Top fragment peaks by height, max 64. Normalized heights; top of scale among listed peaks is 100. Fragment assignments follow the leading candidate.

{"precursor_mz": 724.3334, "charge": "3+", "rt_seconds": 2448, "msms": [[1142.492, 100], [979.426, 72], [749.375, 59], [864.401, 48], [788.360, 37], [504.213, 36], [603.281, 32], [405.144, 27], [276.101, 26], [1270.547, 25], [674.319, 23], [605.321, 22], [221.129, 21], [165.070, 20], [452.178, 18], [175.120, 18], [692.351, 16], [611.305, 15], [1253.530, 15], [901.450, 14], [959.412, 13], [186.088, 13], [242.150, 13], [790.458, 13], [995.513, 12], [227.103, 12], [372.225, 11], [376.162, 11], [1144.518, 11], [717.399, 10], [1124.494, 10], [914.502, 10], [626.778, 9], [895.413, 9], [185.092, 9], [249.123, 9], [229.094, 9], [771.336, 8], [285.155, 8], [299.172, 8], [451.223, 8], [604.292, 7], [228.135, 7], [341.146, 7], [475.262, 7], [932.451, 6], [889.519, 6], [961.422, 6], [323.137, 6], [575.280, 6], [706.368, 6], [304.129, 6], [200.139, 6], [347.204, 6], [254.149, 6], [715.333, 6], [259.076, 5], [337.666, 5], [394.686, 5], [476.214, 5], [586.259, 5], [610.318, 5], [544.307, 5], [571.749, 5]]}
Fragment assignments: 175.12 -> y1, 605.32 -> y4, 692.35 -> y5, 749.38 -> y6, 864.40 -> y7, 979.43 -> y8, 1142.49 -> y9, 571.75 -> y9^2+, 1270.55 -> y10, 276.10 -> b2, 405.14 -> b3, 504.21 -> b4, 603.28 -> b5, 674.32 -> b6, 788.36 -> b7, 901.45 -> b8, 961.42 -> y8-18, 1253.53 -> y10-17, 626.78 -> y10-18^2+, 259.08 -> b2-17, 341.15 -> b3-64, 586.26 -> b5-17, 610.32 -> b6-64, 771.34 -> b7-17, 476.21 -> a4, 186.09 -> internal AN, 200.14 -> internal NL-28, 228.14 -> internal NL, 242.15 -> internal LQ, 285.16 -> internal VAN, 299.17 -> internal ANL
Proposed peptide: M[+15.9949]QEVVANLQYDDGSGMK[+114.0429]R
How sure: firm
Formula: C88H143N27O33S2 | Mass error: +0.0 ppm | Bond coverage: 14 of 17 | Source protein: DNA damage-binding protein 1 (DDB1, Q16531) | Location: 1105-1122 | Species: Homo sapiens | Measured neutral mass: 2169.978 Da | Order taken from the database: M1-Q2, G15-K17

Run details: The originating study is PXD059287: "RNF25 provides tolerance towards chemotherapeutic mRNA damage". The sample was sourced from Homo sapiens. The study asks how cells tolerate RNA damage caused by the chemotherapeutic nucleoside analogue azacytidine, and identifies RNF25 as a resistance factor and GCN1/GCN2 as mediators of the integrated stress response. Triple-SILAC-labelled HAP1 cells of different genotypes (control AAVS, RNF25, GCN1 or GCN2 knockout) were treated with cytidine or azacytidine for 4 hours. Labels were pooled, and ubiquitylome (diGly) and phosphoproteome enrichments were analysed. Experimental condition: strain: HAP1; material: cells; dose: 5 µM; time: 4 hours; extract: diGly (ubiquitin remnant) peptide enrichment. For digestion, trypsin was used. The peptide ions were fragmented by HCD; the mass spectrometer was Q Exactive Plus.